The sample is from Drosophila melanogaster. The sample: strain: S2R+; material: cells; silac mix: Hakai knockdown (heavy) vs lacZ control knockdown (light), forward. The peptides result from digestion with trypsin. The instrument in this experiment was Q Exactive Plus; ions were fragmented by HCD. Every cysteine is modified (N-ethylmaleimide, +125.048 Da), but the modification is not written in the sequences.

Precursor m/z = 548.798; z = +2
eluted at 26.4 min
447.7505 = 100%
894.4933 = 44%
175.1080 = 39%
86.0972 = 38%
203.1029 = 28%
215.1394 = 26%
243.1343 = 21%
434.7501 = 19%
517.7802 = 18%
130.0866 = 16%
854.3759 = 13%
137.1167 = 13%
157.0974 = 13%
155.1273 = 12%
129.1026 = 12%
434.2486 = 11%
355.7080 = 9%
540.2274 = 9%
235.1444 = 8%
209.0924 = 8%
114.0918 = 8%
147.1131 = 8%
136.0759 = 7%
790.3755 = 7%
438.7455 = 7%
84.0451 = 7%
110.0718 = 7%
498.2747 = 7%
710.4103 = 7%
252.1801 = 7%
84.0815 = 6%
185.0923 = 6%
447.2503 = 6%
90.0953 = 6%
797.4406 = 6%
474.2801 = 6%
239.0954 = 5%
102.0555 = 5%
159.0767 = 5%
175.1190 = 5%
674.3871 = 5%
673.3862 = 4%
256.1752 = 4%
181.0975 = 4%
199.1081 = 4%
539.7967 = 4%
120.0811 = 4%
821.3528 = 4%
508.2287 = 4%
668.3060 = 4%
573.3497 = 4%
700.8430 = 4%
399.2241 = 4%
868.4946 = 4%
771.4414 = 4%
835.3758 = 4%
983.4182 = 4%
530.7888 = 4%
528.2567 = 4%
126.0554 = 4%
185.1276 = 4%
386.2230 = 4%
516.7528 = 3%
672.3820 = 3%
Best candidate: TTPSHVAFTK(+8) (confidence 0.99)
Elemental formula: C43[13C]6H77N11[15N]2O15; Share of listed intensity explained: 47%; Bond coverage: 8 of 9; Neutral mass: 1095.581 Da
Peak annotations: 155.1273 y1+ | 256.1752 y2+ | 474.2801 y4+ | 573.3497 y5+ | 710.4103 y6+ | 355.7080 y6++ | 797.4406 y7+ | 399.2241 y7++ | 894.4933 y8+ | 447.7505 y8++ | 498.2747 y9++ | 203.1029 b2+ | 137.1167 y1-H2O+ | 438.7455 y8-H2O++ | 185.0923 b2-H2O+ | 175.1080 a2+ | 539.7967 precursor-H2O++ | 181.0975 int. TP-H2O | 199.1081 int. TP | 110.0718 imm. H | 120.0811 imm. F